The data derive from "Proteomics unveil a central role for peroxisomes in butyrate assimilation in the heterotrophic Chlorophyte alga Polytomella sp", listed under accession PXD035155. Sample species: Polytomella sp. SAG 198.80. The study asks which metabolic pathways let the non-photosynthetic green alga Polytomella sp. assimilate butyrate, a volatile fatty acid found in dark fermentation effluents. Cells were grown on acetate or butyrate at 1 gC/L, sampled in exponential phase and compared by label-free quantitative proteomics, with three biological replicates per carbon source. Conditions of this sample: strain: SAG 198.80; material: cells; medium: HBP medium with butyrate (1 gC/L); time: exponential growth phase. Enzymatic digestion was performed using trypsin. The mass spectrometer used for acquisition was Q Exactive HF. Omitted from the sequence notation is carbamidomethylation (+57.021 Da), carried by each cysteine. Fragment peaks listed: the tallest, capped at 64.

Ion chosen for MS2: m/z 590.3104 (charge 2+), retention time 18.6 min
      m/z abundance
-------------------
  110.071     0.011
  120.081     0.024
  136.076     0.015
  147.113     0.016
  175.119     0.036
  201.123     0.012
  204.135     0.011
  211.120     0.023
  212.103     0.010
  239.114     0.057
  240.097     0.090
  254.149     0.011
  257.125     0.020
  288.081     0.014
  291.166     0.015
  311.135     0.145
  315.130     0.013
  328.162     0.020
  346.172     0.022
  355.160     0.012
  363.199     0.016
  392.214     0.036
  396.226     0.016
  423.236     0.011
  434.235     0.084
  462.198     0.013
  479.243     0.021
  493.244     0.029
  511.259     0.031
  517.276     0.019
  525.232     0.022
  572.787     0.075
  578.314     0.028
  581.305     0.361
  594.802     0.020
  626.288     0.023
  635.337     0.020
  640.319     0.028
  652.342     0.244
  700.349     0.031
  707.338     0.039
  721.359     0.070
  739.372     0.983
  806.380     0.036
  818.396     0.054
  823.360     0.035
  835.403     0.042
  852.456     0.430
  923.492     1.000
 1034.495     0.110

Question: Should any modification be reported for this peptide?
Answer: None.

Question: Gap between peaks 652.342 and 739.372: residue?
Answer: They sit 87.030 apart, and that matches serine (S) (residue mass 87.032).

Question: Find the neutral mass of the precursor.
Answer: From (m/z − 1.00728) × 2 we get 1178.606 Da.

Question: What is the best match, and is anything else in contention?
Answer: {"QQALSAFATSR": "99%"}

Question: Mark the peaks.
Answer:
* 923.492 = y9
* 739.372 = y7
* 852.456 = y8
* 581.305 = y5
* 652.342 = y6
* 311.135 = b3-NH3
* 240.097 = b2-NH3
* 434.235 = y4
* 721.359 = y7-H2O
* 239.114 = b2-H2O
* 175.119 = y1
* 120.081 = imm F
* 346.172 = y3-NH3
* 257.125 = b2
* 328.162 = b3
* 517.276 = y10-H2O(2+)
* 363.199 = y3
* 201.123 = int LS
* 423.236 = b4-H2O

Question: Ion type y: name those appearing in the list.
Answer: y1, y3, y4, y5, y6, y7, y8 and y9.

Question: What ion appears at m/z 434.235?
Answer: m/z 434.235 represents y4, namely the last 4 residues (ATSR), charge 1+.